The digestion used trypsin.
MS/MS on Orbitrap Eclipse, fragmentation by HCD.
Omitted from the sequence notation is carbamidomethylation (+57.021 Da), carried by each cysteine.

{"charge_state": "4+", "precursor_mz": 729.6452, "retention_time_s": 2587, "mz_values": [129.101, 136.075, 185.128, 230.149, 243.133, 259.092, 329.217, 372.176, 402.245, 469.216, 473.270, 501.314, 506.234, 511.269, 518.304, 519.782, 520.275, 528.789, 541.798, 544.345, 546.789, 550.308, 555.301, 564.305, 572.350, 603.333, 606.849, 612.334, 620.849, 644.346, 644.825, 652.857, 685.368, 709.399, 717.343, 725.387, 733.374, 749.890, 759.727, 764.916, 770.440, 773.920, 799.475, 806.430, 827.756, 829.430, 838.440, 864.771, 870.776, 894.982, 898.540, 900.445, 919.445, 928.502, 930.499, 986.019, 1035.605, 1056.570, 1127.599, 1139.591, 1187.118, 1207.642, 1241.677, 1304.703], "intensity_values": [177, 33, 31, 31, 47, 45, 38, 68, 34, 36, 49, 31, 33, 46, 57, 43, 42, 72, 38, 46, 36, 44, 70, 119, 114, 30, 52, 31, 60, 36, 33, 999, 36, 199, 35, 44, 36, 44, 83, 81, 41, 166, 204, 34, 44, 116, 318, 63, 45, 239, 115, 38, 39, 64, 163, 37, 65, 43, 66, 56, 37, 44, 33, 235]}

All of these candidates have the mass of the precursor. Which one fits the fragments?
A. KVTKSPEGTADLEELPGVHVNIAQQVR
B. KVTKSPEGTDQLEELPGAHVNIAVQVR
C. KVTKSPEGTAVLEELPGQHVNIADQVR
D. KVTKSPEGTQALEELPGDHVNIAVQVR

(D)
Looking at matched b and y ions, we get 5 for A, 11 for B, 5 for C and 28 for D.

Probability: 99%
Assignments: 402.245 is y3, 501.314 is y4, 572.350 is y5, 799.475 is y7, 898.540 is y8, 1035.605 is y9, 518.304 is y9(2+), 1207.642 is y11, 1304.703 is y12, 652.857 is y12(2+), 709.399 is y13(2+), 473.270 is y13(3+), 773.920 is y14(2+), 838.440 is y15(2+), 894.982 is y16(2+), 930.499 is y17(2+), 329.217 is b3, 544.345 is b5, 770.440 is b7, 928.502 is b9, 1056.570 is b10, 528.789 is b10(2+), 1127.599 is b11, 564.305 is b11(2+), 620.849 is b12(2+), 685.368 is b13(2+), 749.890 is b14(2+), 806.430 is b15(2+), 644.346 is y12-NH3(2+), 764.916 is y14-H2O(2+), 829.430 is y15-H2O(2+), 986.019 is y18-NH3(2+), 519.782 is b10-H2O(2+), 520.275 is b10-NH3(2+), 555.301 is b11-H2O(2+), 612.334 is b12-NH3(2+), 725.387 is precursor-NH3(4+), 185.128 is AL internal, 230.149 is TK internal, 243.133 is LE internal, 259.092 is EE internal, 372.176 is LEE internal, 506.234 is PGDHV internal